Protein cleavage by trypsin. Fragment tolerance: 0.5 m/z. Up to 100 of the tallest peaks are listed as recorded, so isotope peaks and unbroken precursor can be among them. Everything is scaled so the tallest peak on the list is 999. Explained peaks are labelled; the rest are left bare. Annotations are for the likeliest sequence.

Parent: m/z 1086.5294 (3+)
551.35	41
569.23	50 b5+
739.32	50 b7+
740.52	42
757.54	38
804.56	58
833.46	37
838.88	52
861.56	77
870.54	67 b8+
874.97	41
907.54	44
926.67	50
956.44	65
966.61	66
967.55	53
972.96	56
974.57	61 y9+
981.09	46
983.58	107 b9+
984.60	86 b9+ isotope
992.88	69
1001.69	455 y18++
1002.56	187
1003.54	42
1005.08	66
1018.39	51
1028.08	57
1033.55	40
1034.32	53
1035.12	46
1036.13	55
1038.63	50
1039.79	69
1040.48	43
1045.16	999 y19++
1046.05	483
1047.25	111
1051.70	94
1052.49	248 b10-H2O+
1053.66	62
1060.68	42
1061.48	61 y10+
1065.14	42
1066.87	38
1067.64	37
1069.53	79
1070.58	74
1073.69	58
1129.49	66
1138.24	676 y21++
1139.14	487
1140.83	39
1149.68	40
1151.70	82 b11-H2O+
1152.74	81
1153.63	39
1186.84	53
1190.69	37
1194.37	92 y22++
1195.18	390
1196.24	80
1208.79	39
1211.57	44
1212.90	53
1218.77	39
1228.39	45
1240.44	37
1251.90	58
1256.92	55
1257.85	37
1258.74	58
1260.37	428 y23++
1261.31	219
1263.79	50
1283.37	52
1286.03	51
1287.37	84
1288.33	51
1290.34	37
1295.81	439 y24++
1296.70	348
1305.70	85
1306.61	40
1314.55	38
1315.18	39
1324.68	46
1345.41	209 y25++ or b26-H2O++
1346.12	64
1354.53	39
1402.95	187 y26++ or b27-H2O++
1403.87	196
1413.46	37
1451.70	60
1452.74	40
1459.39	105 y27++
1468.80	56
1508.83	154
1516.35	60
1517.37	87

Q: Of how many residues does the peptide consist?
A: Residue count: 30.

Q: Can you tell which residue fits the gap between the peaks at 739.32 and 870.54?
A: The difference is 131.22, which corresponds to methionine (M), residue mass 131.04.

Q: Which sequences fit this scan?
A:
#1 LLNLDVAMISVSPIDNHGFC(cam)SLGPGVDC(cam)TR [secure, 98%]

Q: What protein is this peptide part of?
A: 4-hydroxybutyrate coenzyme A transferase (CGI_10010890, K1QUX6), residues 147 to 176; it is shared, with other genes numbering 1.

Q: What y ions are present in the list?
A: y9, y10, y18, y19, y21, y22, y23, y24 and y27.

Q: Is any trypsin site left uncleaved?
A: Missed cleavages: none.

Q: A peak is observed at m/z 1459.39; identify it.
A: Peak at m/z 1459.39, assigned y27++: the last 27 residues (LDVAMISVSPIDNHGFCSLGPGVDCTR), charge 2+.